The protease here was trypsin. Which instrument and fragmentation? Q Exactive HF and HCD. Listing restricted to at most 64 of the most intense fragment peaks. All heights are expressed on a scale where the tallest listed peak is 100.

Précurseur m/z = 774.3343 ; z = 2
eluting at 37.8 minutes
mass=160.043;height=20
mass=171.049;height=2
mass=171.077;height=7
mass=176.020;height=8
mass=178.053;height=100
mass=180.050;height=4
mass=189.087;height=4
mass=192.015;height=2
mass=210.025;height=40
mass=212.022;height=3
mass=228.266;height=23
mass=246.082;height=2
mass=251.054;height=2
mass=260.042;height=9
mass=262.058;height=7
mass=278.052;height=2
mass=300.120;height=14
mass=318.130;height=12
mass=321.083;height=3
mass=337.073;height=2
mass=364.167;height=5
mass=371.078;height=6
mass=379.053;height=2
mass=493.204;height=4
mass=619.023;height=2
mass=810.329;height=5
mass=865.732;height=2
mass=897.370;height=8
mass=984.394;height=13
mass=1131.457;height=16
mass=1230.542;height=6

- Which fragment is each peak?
  171.08 [b(2)-H2O] | 189.09 [b(2)] | 300.12 [b(3)-H2O] | 318.13 [b(3)] | 364.17 [y(3)] | 493.20 [y(4)] | 810.33 [y(7)] | 897.37 [y(8)] | 984.39 [y(9)] | 1131.46 [y(10)] | 1230.54 [y(11)]

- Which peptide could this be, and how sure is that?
  STEVFSSSTEEGC[+57.0215]K
Conf.: very high, 99%

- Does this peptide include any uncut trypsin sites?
  No.

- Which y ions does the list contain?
  y3, y4, y7, y8, y9, y10 and y11.